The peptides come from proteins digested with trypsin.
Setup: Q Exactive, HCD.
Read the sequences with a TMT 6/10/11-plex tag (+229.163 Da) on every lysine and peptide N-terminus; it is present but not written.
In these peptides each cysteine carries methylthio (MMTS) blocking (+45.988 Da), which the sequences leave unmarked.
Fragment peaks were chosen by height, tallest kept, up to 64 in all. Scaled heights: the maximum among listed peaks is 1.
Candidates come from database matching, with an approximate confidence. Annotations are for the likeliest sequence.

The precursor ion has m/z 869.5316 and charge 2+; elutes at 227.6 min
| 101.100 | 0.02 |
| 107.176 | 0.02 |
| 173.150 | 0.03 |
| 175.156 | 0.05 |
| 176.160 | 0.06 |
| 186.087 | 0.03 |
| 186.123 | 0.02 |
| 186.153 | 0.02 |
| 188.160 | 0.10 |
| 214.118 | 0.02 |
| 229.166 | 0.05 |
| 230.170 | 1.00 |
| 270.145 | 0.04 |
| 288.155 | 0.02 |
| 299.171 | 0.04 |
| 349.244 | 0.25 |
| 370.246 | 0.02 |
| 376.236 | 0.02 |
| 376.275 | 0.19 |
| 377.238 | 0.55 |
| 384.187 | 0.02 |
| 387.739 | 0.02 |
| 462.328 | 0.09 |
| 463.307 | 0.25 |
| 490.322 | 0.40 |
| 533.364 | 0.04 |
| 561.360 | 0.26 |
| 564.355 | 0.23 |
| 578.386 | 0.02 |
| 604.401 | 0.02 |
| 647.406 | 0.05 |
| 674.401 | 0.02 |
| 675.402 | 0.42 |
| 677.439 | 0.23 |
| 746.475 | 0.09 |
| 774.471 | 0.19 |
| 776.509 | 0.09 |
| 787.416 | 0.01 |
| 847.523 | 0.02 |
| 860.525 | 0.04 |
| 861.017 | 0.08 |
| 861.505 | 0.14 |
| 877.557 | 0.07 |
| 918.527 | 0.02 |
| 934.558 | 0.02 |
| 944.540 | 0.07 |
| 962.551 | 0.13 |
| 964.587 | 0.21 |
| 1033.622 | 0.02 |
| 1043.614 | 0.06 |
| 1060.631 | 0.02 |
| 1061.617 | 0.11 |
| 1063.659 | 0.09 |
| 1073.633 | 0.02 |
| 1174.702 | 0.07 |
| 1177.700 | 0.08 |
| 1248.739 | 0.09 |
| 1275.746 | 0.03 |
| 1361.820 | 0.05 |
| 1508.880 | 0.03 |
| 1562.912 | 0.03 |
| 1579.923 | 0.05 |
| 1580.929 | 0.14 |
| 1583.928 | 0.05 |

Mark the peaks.
230.17 (whole tag), 377.24 (b1), 675.40 (b4), 490.32 (b2), 561.36 (b3), 463.31 (y2), 349.24 (a1), 564.36 (y3), 677.44 (y4), 964.59 (y7), 774.47 (b5), 376.28 (y1), 861.51 (b6), 962.55 (b7), 1061.62 (b8), 462.33 (a2), 1248.74 (y10), 776.51 (y5), 746.48 (a5), 1063.66 (y8), 1177.70 (y9), 861.02 (p-NH3++), 944.54 (b7-H2O), 1174.70 (b9), 877.56 (y6), 1043.61 (b8-H2O), 647.41 (a4), 1361.82 (y11), 299.17 (LAN internal), 533.36 (a3), 270.15 (VST-H2O internal), 860.53 (p-H2O++), 1275.75 (b10), 186.09 (AN internal), 186.12 (NV-CO internal), 288.16 (VST internal), 214.12 (NV internal), 934.56 (a7), 1033.62 (a8)

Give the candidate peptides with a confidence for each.
FLANVSTVLTSK
ID confidence: almost certain

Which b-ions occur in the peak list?
b1, b2, b3, b4, b5, b6, b7, b8, b9 and b10.